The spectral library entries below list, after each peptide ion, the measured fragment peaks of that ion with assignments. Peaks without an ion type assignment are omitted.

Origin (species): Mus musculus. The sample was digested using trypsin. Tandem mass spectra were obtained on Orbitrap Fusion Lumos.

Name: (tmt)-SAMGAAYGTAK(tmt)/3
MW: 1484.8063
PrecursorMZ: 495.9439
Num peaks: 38
136.08 100 Imm-Y
141.07 2 internal GT-H2O
145.10 3 internal TA-CO
155.08 1 internal TA-H2O
159.08 2 internal GT
173.09 1 internal TA
193.10 2 internal YG-CO
207.11 5 internal AY-CO
221.09 3 internal YG
224.16 1 y_2++
230.17 23 cleaved tag
235.11 1 internal AY
289.21 2 a_1
294.19 16 y_4-H2O++
317.20 8 b_1
359.25 1 y_1-NH3
360.25 5 a_2
375.72 1 y_5-H2O++
376.28 43 y_1
388.24 16 b_2
447.31 38 y_2
491.29 4 a_3
519.28 17 b_3
530.35 2 y_3-H2O
548.31 2 a_4
548.36 14 y_3
576.30 72 b_4
587.37 23 y_4-H2O
605.38 34 y_4
619.34 30 a_5
647.34 87 b_5
690.38 12 a_6
718.38 50 b_6
750.44 6 y_5-H2O
768.45 4 y_5
853.45 2 a_7
881.44 2 b_7
938.46 2 b_8
Confidence in the match: 0.99

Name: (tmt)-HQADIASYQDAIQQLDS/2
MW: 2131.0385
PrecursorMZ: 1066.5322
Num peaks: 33
136.08 21 Imm-Y
203.07 5 y_2-H2O
214.16 4 internal IQ-CO
221.08 7 y_2
223.11 12 internal SY-CO
230.17 15 cleaved tag
242.15 11 internal IQ
244.09 16 internal QD
251.10 4 internal SY
257.12 14 internal QQ
292.13 7 internal YQ
315.13 12 internal QAD
339.24 7 a_1
367.23 28 b_1
407.16 12 internal YQD
495.29 27 b_2
538.33 3 a_3
566.33 12 b_3
679.83 11 b_10++
681.35 100 b_4
766.44 6 a_5
794.44 40 b_5
837.48 4 a_6
848.45 5 b_6-NH3
865.47 44 b_6
934.49 30 b_7-H2O
952.51 22 b_7
1087.57 6 a_8
1097.56 15 b_8-H2O
1115.57 9 b_8
1243.63 4 b_9
1358.65 18 b_10
1429.70 7 b_11
Confidence in the match: 0.99

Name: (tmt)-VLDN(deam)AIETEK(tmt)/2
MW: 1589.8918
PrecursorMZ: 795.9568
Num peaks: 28
229.12 2 internal LD
230.17 100 cleaved tag
301.24 26 a_1
302.10 3 internal DN(deam)A
329.24 38 b_1
344.15 4 internal LDN(deam)
376.28 28 y_1
414.33 2 a_2
415.18 5 internal LDN(deam)A
442.32 9 b_2
505.32 11 y_2
557.35 20 b_3
606.37 14 y_3
672.38 41 b_4
715.42 5 a_5
717.40 3 y_4-H2O
735.41 13 y_4
743.42 26 b_5
828.51 5 a_6
848.50 7 y_5
856.50 9 b_6
919.53 10 y_6
985.54 11 b_7
1034.56 8 y_7
1086.59 3 b_8
1149.59 5 y_8
1215.64 4 b_9
1262.68 5 y_9
Confidence in the match: 0.99